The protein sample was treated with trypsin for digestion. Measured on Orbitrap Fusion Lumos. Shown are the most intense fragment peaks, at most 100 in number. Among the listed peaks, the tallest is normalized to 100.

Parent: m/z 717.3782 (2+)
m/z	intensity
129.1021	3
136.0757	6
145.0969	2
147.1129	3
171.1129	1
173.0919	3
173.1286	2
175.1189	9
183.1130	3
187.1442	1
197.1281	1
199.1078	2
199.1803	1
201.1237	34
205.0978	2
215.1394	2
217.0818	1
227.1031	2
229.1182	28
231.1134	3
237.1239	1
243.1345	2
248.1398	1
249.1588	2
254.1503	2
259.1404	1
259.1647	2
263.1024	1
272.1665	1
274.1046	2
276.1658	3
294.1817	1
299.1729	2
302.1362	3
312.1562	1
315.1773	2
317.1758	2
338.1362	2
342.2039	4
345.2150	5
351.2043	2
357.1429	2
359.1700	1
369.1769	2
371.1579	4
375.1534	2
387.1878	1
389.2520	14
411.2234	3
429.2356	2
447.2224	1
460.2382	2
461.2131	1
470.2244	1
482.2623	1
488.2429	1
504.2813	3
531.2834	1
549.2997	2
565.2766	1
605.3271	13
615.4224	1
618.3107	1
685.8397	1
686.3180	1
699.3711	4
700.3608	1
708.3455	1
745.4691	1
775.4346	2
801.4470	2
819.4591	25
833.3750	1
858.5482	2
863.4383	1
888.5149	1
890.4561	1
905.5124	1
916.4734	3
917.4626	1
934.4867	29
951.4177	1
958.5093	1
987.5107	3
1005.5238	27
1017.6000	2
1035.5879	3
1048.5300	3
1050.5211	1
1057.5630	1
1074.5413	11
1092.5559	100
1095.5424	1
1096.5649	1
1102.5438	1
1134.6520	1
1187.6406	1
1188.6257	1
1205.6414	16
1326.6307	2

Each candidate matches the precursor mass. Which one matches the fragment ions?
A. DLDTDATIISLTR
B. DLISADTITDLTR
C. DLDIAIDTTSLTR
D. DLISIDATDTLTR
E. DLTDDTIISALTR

Final answer: B, DLISADTITDLTR. Match counts for b and y ions: 5 for A, 13 for B, 5 for C, 10 for D and 5 for E.

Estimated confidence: 0.99
Fragment assignments: 175.1189 = y1, 187.1442 = TI-CO internal, 197.1281 = TI-H2O internal, 201.1237 = a2, 215.1394 = TI internal, 217.0818 = DT internal, 229.1182 = b2, 259.1404 = y2-NH3, 274.1046 = SAD internal, 276.1658 = y2, 342.2039 = b3, 375.1534 = SADT internal, 387.1878 = ISAD internal, 389.2520 = y3, 411.2234 = b4-H2O, 429.2356 = b4, 482.2623 = b5-H2O, 504.2813 = y4, 605.3271 = y5, 801.4470 = y7-H2O, 819.4591 = y7, 916.4734 = y8-H2O, 917.4626 = y8-NH3, 934.4867 = y8, 987.5107 = y9-H2O, 1005.5238 = y9, 1074.5413 = y10-H2O, 1092.5559 = y10, 1187.6406 = y11-H2O, 1205.6414 = y11